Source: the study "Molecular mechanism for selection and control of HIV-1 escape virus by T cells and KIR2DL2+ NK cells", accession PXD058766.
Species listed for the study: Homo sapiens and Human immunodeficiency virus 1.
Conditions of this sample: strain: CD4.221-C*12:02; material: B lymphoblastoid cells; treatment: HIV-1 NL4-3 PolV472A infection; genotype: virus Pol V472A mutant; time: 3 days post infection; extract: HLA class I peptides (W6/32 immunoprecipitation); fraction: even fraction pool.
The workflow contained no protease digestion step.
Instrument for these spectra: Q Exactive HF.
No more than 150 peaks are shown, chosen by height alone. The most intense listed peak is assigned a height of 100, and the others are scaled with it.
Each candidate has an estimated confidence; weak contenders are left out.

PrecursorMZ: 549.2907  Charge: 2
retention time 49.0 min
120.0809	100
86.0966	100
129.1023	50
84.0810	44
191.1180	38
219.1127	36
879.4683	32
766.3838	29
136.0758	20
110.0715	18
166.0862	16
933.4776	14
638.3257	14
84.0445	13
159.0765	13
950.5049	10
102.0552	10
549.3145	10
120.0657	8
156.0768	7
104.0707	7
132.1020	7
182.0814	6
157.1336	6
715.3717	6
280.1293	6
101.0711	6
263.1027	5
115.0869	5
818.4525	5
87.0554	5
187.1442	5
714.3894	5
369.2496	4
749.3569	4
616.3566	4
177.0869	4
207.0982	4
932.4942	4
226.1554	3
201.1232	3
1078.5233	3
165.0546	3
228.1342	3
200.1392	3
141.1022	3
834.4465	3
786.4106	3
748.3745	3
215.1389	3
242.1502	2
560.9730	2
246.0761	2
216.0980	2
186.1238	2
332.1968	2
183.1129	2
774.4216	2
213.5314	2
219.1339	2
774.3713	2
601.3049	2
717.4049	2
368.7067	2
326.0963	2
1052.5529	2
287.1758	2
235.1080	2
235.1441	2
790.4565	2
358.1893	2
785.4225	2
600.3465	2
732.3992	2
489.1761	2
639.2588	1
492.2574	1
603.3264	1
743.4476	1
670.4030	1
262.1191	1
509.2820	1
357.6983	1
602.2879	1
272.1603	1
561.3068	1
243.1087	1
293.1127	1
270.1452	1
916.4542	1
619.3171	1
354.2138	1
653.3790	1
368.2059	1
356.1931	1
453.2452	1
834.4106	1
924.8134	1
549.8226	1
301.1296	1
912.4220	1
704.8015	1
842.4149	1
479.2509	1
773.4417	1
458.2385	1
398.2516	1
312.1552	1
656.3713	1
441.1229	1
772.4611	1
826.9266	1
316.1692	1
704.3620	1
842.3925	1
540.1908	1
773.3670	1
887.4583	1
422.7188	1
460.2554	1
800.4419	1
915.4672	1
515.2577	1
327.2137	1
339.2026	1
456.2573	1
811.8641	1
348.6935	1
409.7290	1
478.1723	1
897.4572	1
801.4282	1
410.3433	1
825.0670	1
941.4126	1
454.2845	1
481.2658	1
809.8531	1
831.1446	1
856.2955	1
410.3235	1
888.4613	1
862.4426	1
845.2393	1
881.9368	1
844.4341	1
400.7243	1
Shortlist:
1. FAIQRTTNF: 0.99
Modified residues: none
Molecular formula: C50H76N14O14
Calculated mass: 1096.5665 Da
Precursor error: +0.3 ppm
Intensity explained: 56%
Cleavages seen: 8 of 8
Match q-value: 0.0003
Precursor neutral mass: 1096.567 Da
Order taken from the database: none
Peak identities:
| m/z | ion |
|---|---|
| 166.0862 | y1 |
| 280.1293 | y2 |
| 638.3257 | y5 |
| 766.3838 | y6 |
| 879.4683 | y7 |
| 950.5049 | y8 |
| 219.1127 | b2 |
| 332.1968 | b3 |
| 460.2554 | b4 |
| 616.3566 | b5 |
| 717.4049 | b6 |
| 818.4525 | b7 |
| 409.7290 | b7++ |
| 932.4942 | b8 |
| 262.1191 | y2-H2O |
| 263.1027 | y2-NH3 |
| 748.3745 | y6-H2O |
| 749.3569 | y6-NH3 |
| 862.4426 | y7-NH3 |
| 933.4776 | y8-NH3 |
| 800.4419 | b7-H2O |
| 801.4282 | b7-NH3 |
| 400.7243 | b7-H2O++ |
| 915.4672 | b8-NH3 |
| 458.2385 | b8-NH3++ |
| 191.1180 | a2 |
| 790.4565 | a7 |
| 216.0980 | internal-TN |
| 242.1502 | internal-IQ |
| 398.2516 | internal-IQR |
| 84.0445 | imm. Q-NH3 |
| 86.0966 | imm. L/I |
| 87.0554 | imm. N |
| 101.0711 | imm. Q |
| 120.0809 | imm. F |